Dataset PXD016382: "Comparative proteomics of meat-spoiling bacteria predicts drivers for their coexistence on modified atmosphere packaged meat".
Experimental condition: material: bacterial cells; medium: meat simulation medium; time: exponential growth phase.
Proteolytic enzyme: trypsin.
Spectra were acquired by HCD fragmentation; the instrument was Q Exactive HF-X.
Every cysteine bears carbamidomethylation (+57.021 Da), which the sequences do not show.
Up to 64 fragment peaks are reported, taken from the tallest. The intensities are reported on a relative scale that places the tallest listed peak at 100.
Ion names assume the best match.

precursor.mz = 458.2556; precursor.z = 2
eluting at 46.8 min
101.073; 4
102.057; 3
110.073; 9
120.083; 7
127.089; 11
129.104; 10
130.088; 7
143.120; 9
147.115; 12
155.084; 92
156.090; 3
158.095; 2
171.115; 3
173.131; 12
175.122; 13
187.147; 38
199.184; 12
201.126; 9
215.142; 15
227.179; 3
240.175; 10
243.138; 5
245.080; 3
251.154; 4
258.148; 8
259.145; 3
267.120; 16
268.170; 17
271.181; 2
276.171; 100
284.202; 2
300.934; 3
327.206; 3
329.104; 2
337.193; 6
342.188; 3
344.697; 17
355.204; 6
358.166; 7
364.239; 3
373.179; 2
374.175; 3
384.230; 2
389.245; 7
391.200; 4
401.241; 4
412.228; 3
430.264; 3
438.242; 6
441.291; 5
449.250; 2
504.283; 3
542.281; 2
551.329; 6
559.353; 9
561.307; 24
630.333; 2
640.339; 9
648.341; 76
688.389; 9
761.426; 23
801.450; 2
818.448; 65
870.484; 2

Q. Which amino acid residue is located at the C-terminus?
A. R, arginine.

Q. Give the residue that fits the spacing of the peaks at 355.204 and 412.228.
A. The step is 57.024; glycine (G) has residue mass 57.021 and matches it.

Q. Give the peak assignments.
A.
- y1 +R, 175.122
- y2 +T, 276.171
- y3 +D, 391.200
- y4 +I, 504.283
- y5 +G, 561.307
- y6 +S, 648.341
- y7 +I, 761.426
- y8 +G, 818.448
- b2 +PG, 155.084
- b3 +I, 268.170
- b4 +S, 355.204
- b5 +G, 412.228
- b7 +ID, 640.339
- y1-NH3, 158.095
- y2-NH3, 259.145
- y3-NH3, 374.175
- y6-H2O, 630.333
- b4-H2O, 337.193
- a2, 127.089
- a3, 240.175
- a4, 327.206
- a5, 384.230
- prec-H2O²⁺, 449.250
- internal GI-CO, 143.120
- internal GI, 171.115
- internal IS-CO, 173.131
- internal IS, 201.126
- internal GIS, 258.148
- internal SGID, 373.179

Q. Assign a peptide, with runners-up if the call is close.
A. PGISGIDTR 99%

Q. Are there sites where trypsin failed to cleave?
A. Missed sites: 0.

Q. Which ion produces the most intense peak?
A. The peak at m/z 276.171 comes from y2, that is, the last 2 residues (TR), charge 1+.